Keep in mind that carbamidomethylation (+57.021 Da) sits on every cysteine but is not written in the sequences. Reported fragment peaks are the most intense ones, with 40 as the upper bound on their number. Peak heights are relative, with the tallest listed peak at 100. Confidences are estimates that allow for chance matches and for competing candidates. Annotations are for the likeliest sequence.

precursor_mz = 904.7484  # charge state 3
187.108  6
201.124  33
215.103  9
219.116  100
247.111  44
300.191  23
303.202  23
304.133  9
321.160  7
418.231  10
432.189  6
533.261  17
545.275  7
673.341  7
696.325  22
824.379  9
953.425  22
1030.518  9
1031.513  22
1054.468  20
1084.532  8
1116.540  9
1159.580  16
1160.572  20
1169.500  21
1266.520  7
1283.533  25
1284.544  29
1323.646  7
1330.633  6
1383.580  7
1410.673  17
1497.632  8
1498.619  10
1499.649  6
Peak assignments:
y3+ +GVK 303.20
y4+ +N[Deamidated] 418.23
y5+ +D 533.26
y6+ +Y 696.33
y7+ +Q 824.38
y8+ +E 953.43
y9+ +T 1054.47
y10+ +D 1169.50
y11+ +N 1283.53
y13+ +DV 1497.63
b2+ +M[Oxidation]V 247.11
b3+ +G 304.13
b4+ +Q 432.19
b5+ +L 545.28
b6+ +Q 673.34
b10+ 1116.54
b12+ +VD 1330.63
y11-NH3+ 1266.52
a2+ 219.12
int. VD-CO 187.11
int. VD 215.10
y11+ M+1 1284.54
Sequence: M[Oxidation]VGQLQKGEEVDVNDTEQYDN[Deamidated]GVK (very strong, 99%)
Modifications: oxidation on M1 and deamidation on N21; Elemental formula: C112H178N30O46S; Theoretical neutral mass: 2711.2232 Da; Matched intensity: 69%; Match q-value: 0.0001; From protein: Sugar ABC transporter substrate-binding protein (xylF, A0A4Y4BA09); Location: 313-336; Stretches of unproven order: M1-V2, K7-E10, G22-K24

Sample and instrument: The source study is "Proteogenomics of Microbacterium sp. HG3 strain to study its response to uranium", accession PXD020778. Source species: Microbacterium sp. The sample: strain: HG3. The peptides result from digestion with trypsin. Which instrument? Q Exactive HF.